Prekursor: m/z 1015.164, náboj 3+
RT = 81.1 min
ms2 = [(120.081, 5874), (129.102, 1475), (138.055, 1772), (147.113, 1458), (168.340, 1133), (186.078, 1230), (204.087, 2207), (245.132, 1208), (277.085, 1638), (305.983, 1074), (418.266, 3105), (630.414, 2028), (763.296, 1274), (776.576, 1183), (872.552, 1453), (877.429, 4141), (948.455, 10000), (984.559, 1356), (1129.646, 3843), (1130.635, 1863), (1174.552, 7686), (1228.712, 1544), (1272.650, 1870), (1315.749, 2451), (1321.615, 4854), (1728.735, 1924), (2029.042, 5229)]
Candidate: (pyro)-QFAPIHAEAPEFM(ox)EMSVEQEILVTGIK (0.55); (pyro)-QFAPIHAEAPEFMEM(ox)SVEQEILVTGIK (0.35)
From protein: ATP synthase F(1) complex subunit beta, mitochondrial (ATP5F1B, P06576) | Observed mass: 3042.470 Da
Assignments, assuming the first:
b9	948.455
b11	1174.552
imm. F	120.081
b12	1321.615
b8	877.429
y10	1129.646
y4	418.266
y12	1315.749
y6	630.414
b15	1728.735
internal M(ox)E	277.085
y11	1228.712
y1-18	129.102
y1	147.113
y8	872.552

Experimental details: The biological source of the sample is Homo sapiens. The study compares the glomerular proteome of two forms of C3 glomerulopathy, dense deposit disease and C3 glomerulonephritis, to explain why deposits appear dense only in dense deposit disease. Glomeruli were laser-microdissected from kidney biopsies of patient cases and controls and analysed by label-free LC-MS/MS. Conditions of this sample: material: laser-microdissected glomeruli (FFPE kidney biopsy). The proteins underwent trypsin digestion.